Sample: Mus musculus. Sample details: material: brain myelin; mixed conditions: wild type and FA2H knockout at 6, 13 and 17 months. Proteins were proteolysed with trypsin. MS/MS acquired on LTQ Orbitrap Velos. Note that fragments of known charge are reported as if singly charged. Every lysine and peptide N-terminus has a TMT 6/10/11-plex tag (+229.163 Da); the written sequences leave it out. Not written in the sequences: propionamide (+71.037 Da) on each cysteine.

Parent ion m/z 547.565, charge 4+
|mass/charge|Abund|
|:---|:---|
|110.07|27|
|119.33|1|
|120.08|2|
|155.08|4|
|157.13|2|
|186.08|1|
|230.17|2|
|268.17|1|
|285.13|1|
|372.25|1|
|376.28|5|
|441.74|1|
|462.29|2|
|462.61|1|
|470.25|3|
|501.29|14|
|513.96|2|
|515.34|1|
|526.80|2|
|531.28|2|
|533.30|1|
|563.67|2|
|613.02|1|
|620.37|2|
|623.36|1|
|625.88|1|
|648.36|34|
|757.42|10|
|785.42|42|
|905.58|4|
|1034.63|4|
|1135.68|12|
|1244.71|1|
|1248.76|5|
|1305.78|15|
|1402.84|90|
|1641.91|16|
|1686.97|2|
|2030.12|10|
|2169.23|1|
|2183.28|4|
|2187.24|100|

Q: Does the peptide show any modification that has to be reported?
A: No, nothing to report.

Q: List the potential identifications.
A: AAEFHPGLTEGKDK (very high)

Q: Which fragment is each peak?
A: 376.28 [y(1) +K]; 905.58 [y(4) +GKD]; 1034.63 [y(5) +E]; 1135.68 [y(6) +T]; 1248.76 [y(7) +L]; 1305.78 [y(8) +G]; 1402.84 [y(9) +P]; 513.96 [y(10) 3+ +H]; 1686.97 [y(11) +F]; 372.25 [b(2) +AA]; 501.29 [b(3) +E]; 648.36 [b(4) +F]; 785.42 [b(5) +H]; 441.74 [b(6) 2+ +P]; 470.25 [b(7) 2+ +G]; 526.80 [b(8) 2+ +L]; 757.42 [a(5)]; 2187.24 [precursor]; 155.08 [int PG]; 268.17 [int PGL]; 285.13 [int FH]; 110.07 [imm H]; 120.08 [imm F]; 230.17 [intact tag]

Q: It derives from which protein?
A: Isoform 4 of Microtubule-associated protein 4 (Map4, P27546-4), residues 130 to 143; it is shared, with other genes numbering 1.

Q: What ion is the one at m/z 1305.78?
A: m/z 1305.78 is identified as y(8), representing the last 8 residues (GLTEGKDK), charge 1+.

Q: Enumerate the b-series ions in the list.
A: b2, b3, b4, b5, b6, b7 and b8.